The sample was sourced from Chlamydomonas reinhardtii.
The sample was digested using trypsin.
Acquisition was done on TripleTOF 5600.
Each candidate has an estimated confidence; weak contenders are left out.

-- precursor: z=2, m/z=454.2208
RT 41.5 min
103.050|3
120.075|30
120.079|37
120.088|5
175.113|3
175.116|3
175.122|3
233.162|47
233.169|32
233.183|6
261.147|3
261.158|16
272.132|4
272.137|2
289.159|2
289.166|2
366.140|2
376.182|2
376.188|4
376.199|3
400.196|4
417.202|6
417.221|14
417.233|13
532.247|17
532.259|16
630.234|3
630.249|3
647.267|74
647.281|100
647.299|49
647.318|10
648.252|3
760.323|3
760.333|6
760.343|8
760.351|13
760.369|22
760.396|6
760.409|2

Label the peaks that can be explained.
175.116: y1; 289.159: y2; 417.221: y3; 532.247: y4; 647.281: y5; 760.351: y6; 261.158: b2; 376.188: b3; 272.137: y2-NH3; 400.196: y3-NH3; 630.249: y5-NH3; 233.162: a2; 120.079: imm. F

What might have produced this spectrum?
FLDDQNR (prob. 99%)

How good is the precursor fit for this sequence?
That is an error of +8.3 ppm, since the calculated m/z is 454.2170.

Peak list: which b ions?
b2 and b3.

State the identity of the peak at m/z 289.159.
The peak at m/z 289.159 is y2: the last 2 residues (NR), charge 1+.